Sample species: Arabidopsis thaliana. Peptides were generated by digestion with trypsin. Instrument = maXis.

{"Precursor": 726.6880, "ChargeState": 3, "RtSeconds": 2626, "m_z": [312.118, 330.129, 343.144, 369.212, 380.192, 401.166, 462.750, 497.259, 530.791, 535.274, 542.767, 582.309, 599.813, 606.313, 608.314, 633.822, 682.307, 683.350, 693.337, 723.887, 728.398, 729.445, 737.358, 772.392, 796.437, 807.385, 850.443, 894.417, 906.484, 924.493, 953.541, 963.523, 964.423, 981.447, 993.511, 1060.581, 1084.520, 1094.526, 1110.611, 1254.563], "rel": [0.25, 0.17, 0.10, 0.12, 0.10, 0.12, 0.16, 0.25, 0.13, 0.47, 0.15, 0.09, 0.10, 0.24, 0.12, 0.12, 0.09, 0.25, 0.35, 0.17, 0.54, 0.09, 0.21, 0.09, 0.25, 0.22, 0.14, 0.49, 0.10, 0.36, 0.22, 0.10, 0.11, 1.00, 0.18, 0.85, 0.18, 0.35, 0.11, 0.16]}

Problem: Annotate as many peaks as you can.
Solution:
y5 535.274
y6 606.313
y7 693.337
y8 807.385
y9 894.417
y10 981.447
y11 1094.526
y12 1254.563
b3 380.192
b6 683.350
b7 796.437
b8 924.493
b8²⁺ 462.750
b9 1084.520
b9²⁺ 542.767
y10-NH3 964.423
b8-H2O 906.484
b11-H2O²⁺ 633.822

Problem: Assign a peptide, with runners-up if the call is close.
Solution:
1) ELHGVFLQC[+57.0215]LSSNSASSDVK - secure, 99%

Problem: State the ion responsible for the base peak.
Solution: It is y10 at m/z 981.447: the last 10 residues (SSNSASSDVK), charge 1+.

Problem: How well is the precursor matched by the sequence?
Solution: We calculate m/z 726.6880, so the error is -0.1 ppm.

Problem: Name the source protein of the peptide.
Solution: Emb2734 (AXX17_At5g19740, A0A178UQ41), residues 184 to 203 (not unique: other genes encoding it, 1).

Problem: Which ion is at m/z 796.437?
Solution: Peak m/z 796.437 -> b7: the first 7 residues (ELHGVFL), charge 1+.